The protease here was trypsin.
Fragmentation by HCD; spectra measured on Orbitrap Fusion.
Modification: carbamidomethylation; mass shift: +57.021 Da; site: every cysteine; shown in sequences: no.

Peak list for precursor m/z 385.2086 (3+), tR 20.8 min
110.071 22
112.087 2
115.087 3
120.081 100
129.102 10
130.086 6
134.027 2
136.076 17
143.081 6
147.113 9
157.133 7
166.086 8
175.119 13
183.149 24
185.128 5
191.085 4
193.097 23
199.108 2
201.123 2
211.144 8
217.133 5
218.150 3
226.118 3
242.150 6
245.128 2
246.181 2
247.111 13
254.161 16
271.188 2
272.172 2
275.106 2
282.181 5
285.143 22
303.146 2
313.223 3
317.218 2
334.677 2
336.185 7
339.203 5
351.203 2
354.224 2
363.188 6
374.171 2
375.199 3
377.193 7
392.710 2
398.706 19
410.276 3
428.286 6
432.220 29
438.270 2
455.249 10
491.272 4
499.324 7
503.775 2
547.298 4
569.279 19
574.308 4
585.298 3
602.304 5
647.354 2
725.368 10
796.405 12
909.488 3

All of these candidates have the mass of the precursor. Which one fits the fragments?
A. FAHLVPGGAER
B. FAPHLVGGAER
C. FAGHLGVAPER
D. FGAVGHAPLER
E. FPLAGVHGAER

Option: E; peptide: FPLAGVHGAER. Matched b and y ion counts: 5 for A, 6 for B, 2 for C, 6 for D and 14 for E.

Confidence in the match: 99%
Assignments:
110.071  immonium H
112.087  immonium R-NH3
120.081  immonium F
157.133  internal LA-CO
175.119  y1
183.149  internal PL-CO
185.128  internal LA
211.144  internal PL
217.133  a2
242.150  internal LAG
245.128  b2
282.181  internal PLA
285.143  y5(2+)
334.677  y6(2+)
336.185  y10(3+)
339.203  internal PLAG
363.188  y7(2+)
375.199  y3
398.706  y8(2+)
432.220  y4
438.270  internal PLAGV
455.249  y9(2+)
503.775  y10(2+)
569.279  y5
725.368  y7
796.405  y8
909.488  y9